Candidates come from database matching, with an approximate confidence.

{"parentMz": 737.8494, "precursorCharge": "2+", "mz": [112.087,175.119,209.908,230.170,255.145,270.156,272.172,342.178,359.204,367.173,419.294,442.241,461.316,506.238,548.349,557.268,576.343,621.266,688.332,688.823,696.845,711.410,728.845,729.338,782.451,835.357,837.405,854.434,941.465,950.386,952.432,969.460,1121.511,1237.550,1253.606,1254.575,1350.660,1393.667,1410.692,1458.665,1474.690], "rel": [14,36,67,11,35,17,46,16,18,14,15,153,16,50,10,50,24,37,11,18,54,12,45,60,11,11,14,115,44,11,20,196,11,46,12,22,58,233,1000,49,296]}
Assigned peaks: Imm-R-NH3 (112.09), y1 (175.12), y2-NH3 (255.15), y2 (272.17), y3-NH3 (342.18), y3 (359.20), y4-CH4SO (442.24), b1 (461.32), y4 (506.24), a2 (548.35), y5-CH4SO (557.27), b2 (576.34), y5 (621.27), a3 (711.41), p-H2O^2 (728.85), p-NH3^2 (729.34), y7-CH4SO (835.36), b4-NH3 (837.41), b4 (854.43), a5 (941.47), y8-CH4SO (950.39), b5-NH3 (952.43), b5 (969.46), p (1474.69)
ID: (tmtpro)-RDYDDM(ox)SPR
Confidence in the match: almost certain
Mods: a TMTpro tag on the N-terminus and oxidation on M6; Molecular formula: C54[13C]7H96N16[15N]2O22S; Calculated monoisotopic mass: 1473.6843 Da; Error: -0.0 ppm; Share of listed intensity explained: 45%; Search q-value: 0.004; Protein: Heterogeneous nuclear ribonucleoprotein K (HNRNPK, A0A9F2R018); Residues: 249-257; Precursor neutral mass: 1473.684 Da

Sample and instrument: The sample was taken from Python bivittatus. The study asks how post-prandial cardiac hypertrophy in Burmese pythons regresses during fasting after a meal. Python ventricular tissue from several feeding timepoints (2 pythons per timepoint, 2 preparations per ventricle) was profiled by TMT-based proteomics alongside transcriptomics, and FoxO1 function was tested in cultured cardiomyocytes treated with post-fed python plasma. Recorded for this sample: material: heart ventricle tissue; mixed: pooled feeding timepoints (TMT multiplex). The protease used was trypsin. Spectrometer: Q Exactive HF-X. Fragment peaks have been charge-reduced to 1+ wherever their charge could be determined.